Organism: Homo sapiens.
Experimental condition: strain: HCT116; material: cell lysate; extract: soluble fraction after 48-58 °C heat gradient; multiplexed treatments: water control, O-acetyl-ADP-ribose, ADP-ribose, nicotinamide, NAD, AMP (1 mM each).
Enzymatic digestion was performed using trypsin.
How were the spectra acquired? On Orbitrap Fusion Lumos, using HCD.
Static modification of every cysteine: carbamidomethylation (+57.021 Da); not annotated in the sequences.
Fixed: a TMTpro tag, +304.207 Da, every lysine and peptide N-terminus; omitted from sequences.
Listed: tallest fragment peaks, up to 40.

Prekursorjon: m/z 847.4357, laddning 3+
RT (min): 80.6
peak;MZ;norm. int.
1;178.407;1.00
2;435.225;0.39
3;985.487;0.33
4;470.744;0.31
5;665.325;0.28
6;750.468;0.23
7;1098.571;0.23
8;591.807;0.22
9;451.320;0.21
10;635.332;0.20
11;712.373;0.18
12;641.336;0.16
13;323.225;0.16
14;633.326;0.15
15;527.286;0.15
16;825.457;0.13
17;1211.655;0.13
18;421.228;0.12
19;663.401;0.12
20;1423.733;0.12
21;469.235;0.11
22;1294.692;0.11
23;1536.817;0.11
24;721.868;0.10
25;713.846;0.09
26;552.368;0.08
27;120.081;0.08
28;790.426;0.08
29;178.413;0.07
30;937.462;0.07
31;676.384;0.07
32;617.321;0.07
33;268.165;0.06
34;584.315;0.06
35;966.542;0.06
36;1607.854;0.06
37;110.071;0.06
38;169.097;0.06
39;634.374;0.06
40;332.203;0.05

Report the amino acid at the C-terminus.
R (arginine).

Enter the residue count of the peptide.
22 residues.

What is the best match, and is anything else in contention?
DAGSPHALEM[Oxidation]LLCLAGPASGPR
Confidence: secure
Lower-ranked matches: n/a

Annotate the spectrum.
  435.225 b6 2+
  985.487 y10
  470.744 b7 2+
  665.325 b10 2+
  1098.571 y11
  591.807 b9 2+
  635.332 b4
  712.373 y8
  641.336 y7
  527.286 b8 2+
  825.457 y9
  1211.655 y12
  1423.733 y14-CH4SO
  1294.692 y13-CH4SO
  1536.817 y15-CH4SO
  721.868 b11 2+
  617.321 b4-H2O
  584.315 y6
  1607.854 y16-CH4SO
  110.071 imm H
  169.097 internal PA

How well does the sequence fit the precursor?
Compared with the calculated m/z (847.4355), the error amounts to +0.2 ppm.

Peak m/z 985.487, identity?
m/z 985.487, ion y10, the last 10 residues (CLAGPASGPR), charge 1+.